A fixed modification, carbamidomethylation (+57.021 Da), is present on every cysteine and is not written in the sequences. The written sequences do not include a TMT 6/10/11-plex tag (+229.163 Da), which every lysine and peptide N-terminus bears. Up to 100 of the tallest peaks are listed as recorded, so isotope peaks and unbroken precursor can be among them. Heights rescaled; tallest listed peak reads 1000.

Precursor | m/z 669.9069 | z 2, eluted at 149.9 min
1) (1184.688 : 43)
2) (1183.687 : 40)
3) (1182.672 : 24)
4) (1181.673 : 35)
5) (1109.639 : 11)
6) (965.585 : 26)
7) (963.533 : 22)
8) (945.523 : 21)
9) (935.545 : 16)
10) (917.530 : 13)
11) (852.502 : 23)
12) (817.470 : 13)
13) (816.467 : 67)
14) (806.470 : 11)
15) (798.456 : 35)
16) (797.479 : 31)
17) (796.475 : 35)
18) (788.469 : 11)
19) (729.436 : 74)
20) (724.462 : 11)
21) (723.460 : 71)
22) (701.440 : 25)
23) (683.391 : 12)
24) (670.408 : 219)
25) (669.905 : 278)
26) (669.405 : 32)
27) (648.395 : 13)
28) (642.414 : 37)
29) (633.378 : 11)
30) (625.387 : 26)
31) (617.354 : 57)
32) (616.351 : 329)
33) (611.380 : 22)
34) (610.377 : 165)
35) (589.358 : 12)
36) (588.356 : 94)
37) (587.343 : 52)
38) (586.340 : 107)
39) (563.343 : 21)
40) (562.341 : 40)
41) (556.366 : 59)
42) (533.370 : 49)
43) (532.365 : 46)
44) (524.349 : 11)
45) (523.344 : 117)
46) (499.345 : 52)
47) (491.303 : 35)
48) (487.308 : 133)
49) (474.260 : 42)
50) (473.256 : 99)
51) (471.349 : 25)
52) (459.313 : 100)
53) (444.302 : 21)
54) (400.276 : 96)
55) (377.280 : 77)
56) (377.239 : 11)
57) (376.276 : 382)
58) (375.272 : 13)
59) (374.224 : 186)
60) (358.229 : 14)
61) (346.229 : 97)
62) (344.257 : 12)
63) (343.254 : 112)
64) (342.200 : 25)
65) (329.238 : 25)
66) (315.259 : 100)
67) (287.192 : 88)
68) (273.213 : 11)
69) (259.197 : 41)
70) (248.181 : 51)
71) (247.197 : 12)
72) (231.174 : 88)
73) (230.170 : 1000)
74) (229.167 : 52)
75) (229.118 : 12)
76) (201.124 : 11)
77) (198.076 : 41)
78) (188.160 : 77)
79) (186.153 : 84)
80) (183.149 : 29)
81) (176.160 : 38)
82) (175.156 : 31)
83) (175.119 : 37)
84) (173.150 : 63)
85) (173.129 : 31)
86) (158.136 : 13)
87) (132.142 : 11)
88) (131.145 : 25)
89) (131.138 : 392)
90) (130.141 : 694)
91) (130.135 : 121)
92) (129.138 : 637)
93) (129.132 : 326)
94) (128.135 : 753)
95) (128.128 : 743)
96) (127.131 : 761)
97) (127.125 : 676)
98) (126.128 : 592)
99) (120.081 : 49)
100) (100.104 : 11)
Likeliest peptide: GSLELSFK
Assignment confidence: 99%
Competing matches: none found
PTMs: only the fixed ones | Chemical formula: C56[13C]8H105N11[15N]2O17 | Theoretical neutral mass: 1337.7960 Da | Matched intensity: 83% | Neutral mass: 1337.799 Da
Assigned peaks: 376.276 -> y1; 523.344 -> y2; 610.377 -> y3; 723.460 -> y4; 852.502 -> y5; 965.585 -> y6; 287.192 -> b1; 374.224 -> b2; 487.308 -> b3; 616.351 -> b4; 729.436 -> b5; 816.467 -> b6; 963.533 -> b7; 798.456 -> b6-H2O; 945.523 -> b7-H2O; 259.197 -> a1; 346.229 -> a2; 459.313 -> a3; 588.356 -> a4; 701.440 -> a5; 788.469 -> a6; 935.545 -> a7; 669.905 -> prec++; 173.129 -> int SL-CO; 201.124 -> int SL; 120.081 -> F immonium; 230.170 -> tag ion; 126.128 -> tag reporter; 127.125 -> tag reporter; 127.131 -> tag reporter; 128.128 -> tag reporter; 128.135 -> tag reporter; 129.132 -> tag reporter; 129.138 -> tag reporter; 130.135 -> tag reporter; 130.141 -> tag reporter; 131.138 -> tag reporter; 131.145 -> tag reporter; 132.142 -> tag reporter iso1; 231.174 -> tag ion iso1; 377.280 -> y1 iso1; 524.349 -> y2 iso1; 589.358 -> a4 iso1; 611.380 -> y3 iso1; 617.354 -> b4 iso1; 670.408 -> prec++ iso1; 724.462 -> y4 iso1; 817.470 -> b6 iso1

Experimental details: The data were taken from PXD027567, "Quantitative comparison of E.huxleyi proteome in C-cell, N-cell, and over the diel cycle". The sample was taken from Emiliania huxleyi. Digest: trypsin. Spectra were acquired by HCD fragmentation; the instrument was Q Exactive HF.